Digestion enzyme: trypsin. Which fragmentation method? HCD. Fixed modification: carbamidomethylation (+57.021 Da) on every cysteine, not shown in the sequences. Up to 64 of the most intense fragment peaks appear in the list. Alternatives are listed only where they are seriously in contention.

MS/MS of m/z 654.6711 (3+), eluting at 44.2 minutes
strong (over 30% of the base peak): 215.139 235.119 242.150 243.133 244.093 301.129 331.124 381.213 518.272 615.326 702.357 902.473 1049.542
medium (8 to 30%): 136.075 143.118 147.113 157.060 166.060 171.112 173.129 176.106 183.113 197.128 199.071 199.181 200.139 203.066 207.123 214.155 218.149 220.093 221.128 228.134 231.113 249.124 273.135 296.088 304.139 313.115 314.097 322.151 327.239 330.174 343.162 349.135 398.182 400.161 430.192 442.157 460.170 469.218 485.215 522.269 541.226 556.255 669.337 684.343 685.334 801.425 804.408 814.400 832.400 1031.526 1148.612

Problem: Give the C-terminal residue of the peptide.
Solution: Lysine, K.

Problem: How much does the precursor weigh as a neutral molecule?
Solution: The m/z less the proton mass (1.00728), all multiplied by 3, is 1960.991 Da.

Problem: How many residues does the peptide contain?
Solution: Length: 18 residues.

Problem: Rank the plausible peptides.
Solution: AGILESDQVFTVSPHYAK [high]

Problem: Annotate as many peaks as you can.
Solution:
147.113  y1
218.149  y2
381.213  y3
518.272  y4
615.326  y5
702.357  y6
801.425  y7
902.473  y8
1049.542  y9
1148.612  y10
242.150  b3
814.400  b8
200.139  y2-18
684.343  y6-18
685.334  y6-17
1031.526  y9-18
214.155  a3
304.139  int(SPH-18)
313.115  int(SDQ-18)
322.151  int(SPH)
331.124  int(SDQ)
343.162  int(DQV)
398.182  int(PHY)
430.192  int(SDQV)
460.170  int(ESDQ)
469.218  int(PHYA)
485.215  int(SPHY)
136.075  Y immonium

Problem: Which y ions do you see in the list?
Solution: y1, y2, y3, y4, y5, y6, y7, y8, y9 and y10.

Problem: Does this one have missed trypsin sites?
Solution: It has none.

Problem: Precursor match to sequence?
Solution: That is an error of +1.0 ppm, since the calculated m/z is 654.6704.